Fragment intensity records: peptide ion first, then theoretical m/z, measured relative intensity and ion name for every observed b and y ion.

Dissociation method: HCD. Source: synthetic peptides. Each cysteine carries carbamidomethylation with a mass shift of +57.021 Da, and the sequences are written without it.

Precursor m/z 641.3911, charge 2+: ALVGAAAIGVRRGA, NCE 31
185.128;83.01 = b2
284.197;13.00 = b3
303.178;24.00 = y3
341.218;18.01 = b4
364.730;5.00 = y7 2+
400.248;10.00 = y8 2+
412.255;23.00 = b5
435.767;13.00 = y9 2+
459.279;6.00 = y4
471.286;13.00 = y10 2+
483.293;24.00 = b6
499.796;37.99 = y11 2+
549.331;100.00 = y12 2+
554.330;26.00 = b7
558.347;4.00 = y5
605.873;22.00 = y13 2+
615.369;23.00 = y6
667.414;8.00 = b8
728.453;12.00 = y7
799.490;22.00 = y8
870.527;27.00 = y9
941.564;9.00 = y10
979.605;8.00 = b11
998.585;37.01 = y11
1097.654;8.00 = y12

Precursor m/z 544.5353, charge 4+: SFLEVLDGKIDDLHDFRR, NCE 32
175.119;12.00 = y1
235.108;52.00 = b2
239.648;18.01 = y3 2+
348.192;7.00 = b3
422.233;40.99 = y6 2+
457.909;17.00 = y11 3+
477.234;3.00 = b4
478.288;10.00 = y3
479.746;18.01 = y7 2+
496.251;17.00 = y12 3+
533.946;40.99 = y13 3+
537.260;11.00 = y8 2+
566.969;40.99 = y14 3+
593.315;3.00 = y4
593.802;29.00 = y9 2+
609.983;29.00 = y15 3+
647.678;54.98 = y16 3+
657.849;4.00 = y10 2+
686.360;87.01 = y11 2+
743.873;89.01 = y12 2+
791.909;9.00 = b14 2+
800.416;100.00 = y13 2+
843.458;10.00 = y6
849.950;66.02 = y14 2+
914.471;18.01 = y15 2+
958.485;3.00 = y7

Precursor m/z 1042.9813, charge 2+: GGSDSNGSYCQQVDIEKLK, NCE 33
115.050;4.00 = b2
147.113;24.00 = y1
202.082;8.00 = b3
260.197;48.00 = y2
317.109;14.00 = b4
388.292;52.98 = y3
404.141;16.00 = b5
517.334;66.99 = y4
518.184;4.00 = b6
575.206;7.00 = b7
630.419;68.99 = y5
630.834;5.00 = y10 2+
662.238;7.00 = b8
745.445;100.00 = y6
784.393;16.00 = y13 2+
825.301;5.00 = b9
841.414;7.00 = y14 2+
844.514;56.01 = y7
884.930;26.00 = y15 2+
942.444;7.00 = y16 2+
972.572;40.99 = y8
985.332;7.00 = b10
985.960;5.00 = y17 2+
1100.631;24.00 = y9
1113.390;6.00 = b11
1260.662;64.01 = y10
1340.517;7.00 = b13
1423.725;42.99 = y11
1510.757;15.00 = y12
1567.778;21.00 = y13

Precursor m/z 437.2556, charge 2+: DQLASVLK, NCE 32
147.113;34.01 = y1
244.093;100.00 = b2
260.197;54.00 = y2
357.177;7.00 = b3
359.265;15.00 = y3
446.297;37.99 = y4
517.334;81.01 = y5
630.419;87.99 = y6

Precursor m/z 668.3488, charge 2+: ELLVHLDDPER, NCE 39
175.119;26.00 = y1
243.134;37.99 = b2
356.218;9.00 = b3
401.214;100.00 = y3
441.209;12.00 = y7 2+
490.743;1.00 = y8 2+
516.241;12.00 = y4
592.345;2.00 = b5
631.268;9.00 = y5
744.352;16.00 = y6
881.411;17.00 = y7
980.480;6.00 = y8
1093.564;2.00 = y9